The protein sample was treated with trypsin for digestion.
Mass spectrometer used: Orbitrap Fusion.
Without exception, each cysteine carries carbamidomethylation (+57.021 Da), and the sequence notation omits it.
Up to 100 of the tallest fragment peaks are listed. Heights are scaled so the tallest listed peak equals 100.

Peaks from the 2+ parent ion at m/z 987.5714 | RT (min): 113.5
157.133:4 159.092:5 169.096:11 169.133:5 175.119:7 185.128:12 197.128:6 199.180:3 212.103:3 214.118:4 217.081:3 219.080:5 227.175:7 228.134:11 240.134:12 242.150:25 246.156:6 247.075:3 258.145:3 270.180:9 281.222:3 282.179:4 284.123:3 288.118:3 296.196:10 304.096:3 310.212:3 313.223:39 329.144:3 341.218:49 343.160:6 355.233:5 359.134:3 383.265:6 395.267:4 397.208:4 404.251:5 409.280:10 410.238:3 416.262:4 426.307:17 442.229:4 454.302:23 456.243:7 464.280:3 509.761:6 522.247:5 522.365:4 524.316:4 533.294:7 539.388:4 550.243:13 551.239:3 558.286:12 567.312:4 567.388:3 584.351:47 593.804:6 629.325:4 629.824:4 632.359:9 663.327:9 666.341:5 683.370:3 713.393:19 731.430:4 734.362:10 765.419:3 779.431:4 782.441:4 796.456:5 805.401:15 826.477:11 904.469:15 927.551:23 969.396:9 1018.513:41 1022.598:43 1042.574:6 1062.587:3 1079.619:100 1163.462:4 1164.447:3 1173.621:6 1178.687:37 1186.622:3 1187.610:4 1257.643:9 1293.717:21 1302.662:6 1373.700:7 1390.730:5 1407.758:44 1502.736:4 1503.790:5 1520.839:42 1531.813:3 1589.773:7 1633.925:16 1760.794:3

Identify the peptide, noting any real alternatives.
1. LAGVILNDVGPVIEPAGIAR (confidence 99%)

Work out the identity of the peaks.
a2 157.133
int(PA) 169.096
int(PV-CO) 169.133
y1 175.119
b2 185.128
int(PV) 197.128
int(IL-CO) 199.180
int(IL) 227.175
int(LN) 228.134
b3 242.150
y2 246.156
int(GVI) 270.180
int(PVI) 310.212
a4 313.223
int(NDV) 329.144
b4 341.218
int(LND) 343.160
int(GVIL) 383.265
int(PAGIA) 410.238
y4 416.262
a5 426.307
int(LNDV) 442.229
b5 454.302
int(ILND) 456.243
a6 539.388
b6 567.388
y6 584.351
y7 713.393
b8-NH3 779.431
b8 796.456
y8 826.477
y10 1022.598
y11-NH3 1062.587
y11 1079.619
y12 1178.687
y13 1293.717
y14-NH3 1390.730
y14 1407.758
y15 1520.839
y16 1633.925

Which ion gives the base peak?
What appears at m/z 1079.619 is y11, namely the last 11 residues (GPVIEPAGIAR), charge 1+.